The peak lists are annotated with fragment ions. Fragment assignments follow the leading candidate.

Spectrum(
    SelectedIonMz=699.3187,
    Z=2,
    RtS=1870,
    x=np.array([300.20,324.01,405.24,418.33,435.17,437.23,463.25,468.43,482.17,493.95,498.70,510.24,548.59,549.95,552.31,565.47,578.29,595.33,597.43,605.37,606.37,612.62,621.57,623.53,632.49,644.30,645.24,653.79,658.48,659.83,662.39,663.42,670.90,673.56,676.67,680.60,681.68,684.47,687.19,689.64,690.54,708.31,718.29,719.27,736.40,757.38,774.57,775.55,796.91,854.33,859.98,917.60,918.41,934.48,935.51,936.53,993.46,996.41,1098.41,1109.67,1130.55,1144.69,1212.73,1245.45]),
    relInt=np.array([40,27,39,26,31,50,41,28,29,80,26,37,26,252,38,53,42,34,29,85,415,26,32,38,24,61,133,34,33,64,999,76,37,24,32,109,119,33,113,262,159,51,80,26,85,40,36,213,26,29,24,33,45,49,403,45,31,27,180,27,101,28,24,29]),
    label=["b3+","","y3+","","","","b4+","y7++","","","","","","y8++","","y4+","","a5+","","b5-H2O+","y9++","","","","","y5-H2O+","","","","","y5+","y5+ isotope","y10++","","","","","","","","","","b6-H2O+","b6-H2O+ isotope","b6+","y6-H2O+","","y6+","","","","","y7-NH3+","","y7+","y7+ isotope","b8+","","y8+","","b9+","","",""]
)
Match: GELYC(+57.02)LPC(+57.02)HDK(+6.02) (0.99)
Modified residues: carbamidomethylation on C5, carbamidomethylation on C8 and a heavy SILAC label on K11
Chemical formula: C53[13C]6H90N16O19S2
Calculated mass: 1396.6211 Da
Precursor error: +1.3 ppm

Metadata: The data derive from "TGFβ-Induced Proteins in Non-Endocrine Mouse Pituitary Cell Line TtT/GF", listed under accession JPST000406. The sample was taken from Mus musculus. Experimental condition: strain: TtT/GF; material: cultured cells; silac mix: vehicle (light) and TGFβ (heavy); fraction: fraction 9. Peptides were produced with trypsin as the protease. The spectra were recorded on LTQ Orbitrap. MS2 resolution: low (0.5 m/z tolerance).